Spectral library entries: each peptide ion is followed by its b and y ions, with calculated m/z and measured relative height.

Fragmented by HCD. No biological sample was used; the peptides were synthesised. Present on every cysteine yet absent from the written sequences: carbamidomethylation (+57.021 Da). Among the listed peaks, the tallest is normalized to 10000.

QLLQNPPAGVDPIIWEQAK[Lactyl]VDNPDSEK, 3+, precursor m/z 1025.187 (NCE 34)
147.1128|5786 [y1]
242.1499|5601 [b2]
355.2340|2140 [b3]
363.1874|5352 [y3]
478.2144|1809 [y4]
575.2672|10000 [y5]
597.3355|2296 [b5]
689.3101|6602 [y6]
804.3370|5532 [y7]
903.4054|7178 [y8]
1103.5215|2419 [y9]
1133.5950|3289 [b11]
1174.5586|2715 [y10]
1431.6598|2502 [y12]

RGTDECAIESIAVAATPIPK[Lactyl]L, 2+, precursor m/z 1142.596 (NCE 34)
332.2180|1379 [y2]
429.2708|10000 [y3]
430.2045|803 [b4]
559.2471|121 [b5]
639.4076|557 [y5]
740.4553|184 [y6]

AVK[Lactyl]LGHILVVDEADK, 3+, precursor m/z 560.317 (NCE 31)
147.1128|10000 [y1]
167.0921|1281 [y3^2]
171.1128|4980 [b2]
262.1397|4067 [y2]
333.1768|3665 [y3]
338.6610|181 [y6^2]
339.7003|1425 [b6^2]
371.2289|8730 [b3]
396.2423|1857 [b7^2]
462.2195|2278 [y4]
541.3344|393 [b5]
569.8088|753 [y10^2]
577.2464|2013 [y5]
598.3195|327 [y11^2]
654.8615|840 [y12^2]
676.3148|4434 [y6]
678.3933|1663 [b6]
709.4061|95 [b13^2]
754.9196|9233 [y13^2]
766.9196|602 [b14^2]
775.3832|5156 [y7]
791.4774|1278 [b7]
804.4538|1635 [y14^2]
888.4673|5024 [y8]
904.5615|649 [b8]
1001.5513|1851 [y9]
1003.6299|393 [b9]
1138.6102|364 [y10]
1195.6317|1748 [y11]

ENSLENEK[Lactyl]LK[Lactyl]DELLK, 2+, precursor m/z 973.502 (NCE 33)
147.1128|6353 [y1]
244.0928|6367 [b2]
260.1969|4141 [y2]
331.1248|4954 [b3]
373.2809|2220 [y3]
444.2089|3674 [b4]
502.3235|2725 [y4]
573.2515|2209 [b5]
617.3505|7417 [y5]
817.4666|10000 [y6]
930.5506|7612 [y7]
1130.6667|6567 [y8]
1259.7094|2849 [y9]
1373.7522|7295 [y10]
1502.7948|5527 [y11]

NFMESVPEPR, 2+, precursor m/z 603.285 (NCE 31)
175.1190|3801 [y1]
262.1186|5659 [b2]
272.1717|6445 [y2]
299.1714|433 [y5^2]
393.1591|4133 [b3]
401.2143|653 [y3]
498.2671|9189 [y4]
522.2017|175 [b4]
597.3355|1907 [y5]
684.3675|5996 [y6]
813.4101|8364 [y7]
934.3975|90 [b8]
944.4506|10000 [y8]
1091.5190|95 [y9]

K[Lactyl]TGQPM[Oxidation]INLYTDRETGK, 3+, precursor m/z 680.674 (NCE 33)
147.1128|2800 [y1]
204.1343|1799 [y2]
244.1292|609 [b4^2]
292.6556|243 [b5^2]
295.6665|332 [y5^2]
302.1711|4565 [b2]
305.1819|1116 [y3]
353.1799|239 [y6^2]
359.1925|9229 [b3]
366.1733|1078 [b6^2]
485.2354|439 [y8^2]
487.2511|2795 [b4]
541.7775|298 [y9^2]
584.3038|590 [b5]
590.3256|2268 [y5]
598.7990|588 [y10^2]
655.3409|722 [y11^2]
705.3526|948 [y6]
728.8586|630 [y12^2]
731.3392|1313 [b6]
777.3851|10000 [y13^2]
806.4003|3584 [y7]
869.9250|1118 [y15^2]
920.4489|690 [y16^2]
958.4662|318 [b8]
969.4636|6714 [y8]
1082.5476|3123 [y9]
1196.5906|4985 [y10]
1309.6747|2307 [y11]
1456.7101|334 [y12]
1553.7628|1103 [y13]

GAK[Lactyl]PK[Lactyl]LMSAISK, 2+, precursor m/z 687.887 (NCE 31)
129.0659|1244 [b2]
147.1128|1455 [y1]
234.1448|1821 [y2]
329.1819|8730 [b3]
347.2289|518 [y3]
418.2660|343 [y4]
426.2347|24 [b4]
475.2730|210 [y8^2]
479.2573|9 [b8^2]
505.2980|873 [y5]
523.7994|5303 [y9^2]
571.3179|77 [b10^2]
623.8574|2058 [y10^2]
636.3385|1229 [y6]
739.4349|121 [b6]
749.4226|1179 [y7]
870.4753|133 [b7]
949.5387|898 [y8]
957.5074|80 [b8]
1046.5914|10000 [y9]
1141.6285|37 [b10]
1228.6606|16 [b11]
1246.7075|114 [y10]

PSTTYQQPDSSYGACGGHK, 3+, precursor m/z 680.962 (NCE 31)
147.1128|10000 [y1]
185.0921|2344 [b2]
279.6263|685 [y5^2]
284.1717|1235 [y2]
341.1932|1608 [y3]
343.6556|224 [y7^2]
387.1874|2191 [b4]
398.2146|1937 [y4]
550.2507|3098 [b5]
558.2453|2494 [y5]
569.7327|225 [y11^2]
629.2824|1572 [y6]
678.3093|2312 [b6]
686.3039|5630 [y7]
806.3679|1743 [b7]
849.3672|3511 [y8]
936.3992|3005 [y9]
1023.4313|1344 [y10]
1105.4796|363 [b10]
1138.4583|1461 [y11]
1235.5110|3435 [y12]
1363.5696|663 [y13]
1755.7391|244 [y16]